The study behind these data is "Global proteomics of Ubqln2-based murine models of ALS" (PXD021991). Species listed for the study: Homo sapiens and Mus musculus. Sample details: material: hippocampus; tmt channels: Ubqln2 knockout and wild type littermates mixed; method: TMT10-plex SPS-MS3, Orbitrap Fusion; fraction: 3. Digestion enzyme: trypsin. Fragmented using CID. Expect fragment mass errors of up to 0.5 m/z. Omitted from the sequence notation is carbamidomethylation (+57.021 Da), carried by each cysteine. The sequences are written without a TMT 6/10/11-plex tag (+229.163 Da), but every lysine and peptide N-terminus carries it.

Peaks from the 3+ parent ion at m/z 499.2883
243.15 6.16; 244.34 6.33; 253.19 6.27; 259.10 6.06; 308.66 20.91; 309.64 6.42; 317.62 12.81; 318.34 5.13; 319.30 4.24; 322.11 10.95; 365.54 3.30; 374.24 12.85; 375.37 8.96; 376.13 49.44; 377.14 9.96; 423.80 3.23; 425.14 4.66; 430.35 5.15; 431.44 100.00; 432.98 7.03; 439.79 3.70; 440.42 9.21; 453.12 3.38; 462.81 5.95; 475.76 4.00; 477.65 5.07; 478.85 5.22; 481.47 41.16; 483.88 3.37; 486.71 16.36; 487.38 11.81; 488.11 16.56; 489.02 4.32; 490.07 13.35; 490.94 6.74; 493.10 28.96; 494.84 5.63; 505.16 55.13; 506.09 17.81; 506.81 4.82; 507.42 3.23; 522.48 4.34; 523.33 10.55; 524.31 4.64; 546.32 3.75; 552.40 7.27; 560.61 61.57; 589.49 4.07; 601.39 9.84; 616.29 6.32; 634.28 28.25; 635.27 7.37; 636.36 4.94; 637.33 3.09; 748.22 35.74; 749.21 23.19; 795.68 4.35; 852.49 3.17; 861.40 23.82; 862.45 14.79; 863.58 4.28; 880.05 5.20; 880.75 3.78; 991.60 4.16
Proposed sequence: IEEFLEEK as its M+1 isotope
Assignment confidence: 0.65
Other candidates: RTFDLEEK - 0.05; RTFDIEEK - 0.05
Fragment assignments (best match):
243.15 6.16 ?; 244.34 6.33 ?; 253.19 6.27 ?; 259.10 6.06 ?; 308.66 20.91 ?; 309.64 6.42 ?; 317.62 12.81 y3(2+); 318.34 5.13 ?; 319.30 4.24 ?; 322.11 10.95 ?; 365.54 3.30 ?; 374.24 12.85 y4(2+); 375.37 8.96 ?; 376.13 49.44 y1; 377.14 9.96 y1 13C; 423.80 3.23 ?; 425.14 4.66 ?; 430.35 5.15 ?; 431.44 100.00 b5(2+); 432.98 7.03 ?; 439.79 3.70 ?; 440.42 9.21 ?; 453.12 3.38 ?; 462.81 5.95 ?; 475.76 4.00 ?; 477.65 5.07 ?; 478.85 5.22 ?; 481.47 41.16 ?; 483.88 3.37 ?; 486.71 16.36 b6-18(2+); 487.38 11.81 ?; 488.11 16.56 y2-17; 489.02 4.32 y2-17 13C; 490.07 13.35 ?; 490.94 6.74 ?; 493.10 28.96 prec-18(3+); 494.84 5.63 ?; 505.16 55.13 y2; 506.09 17.81 y2 13C; 506.81 4.82 ?; 507.42 3.23 ?; 522.48 4.34 ?; 523.33 10.55 ?; 524.31 4.64 ?; 546.32 3.75 ?; 552.40 7.27 ?; 560.61 61.57 b7(2+); 589.49 4.07 ?; 601.39 9.84 b3; 616.29 6.32 y3-18; 634.28 28.25 y3; 635.27 7.37 y3 13C; 636.36 4.94 ?; 637.33 3.09 ?; 748.22 35.74 b4; 749.21 23.19 ?; 795.68 4.35 ?; 852.49 3.17 ?; 861.40 23.82 b5; 862.45 14.79 b5 13C; 863.58 4.28 ?; 880.05 5.20 ?; 880.75 3.78 ?; 991.60 4.16 ?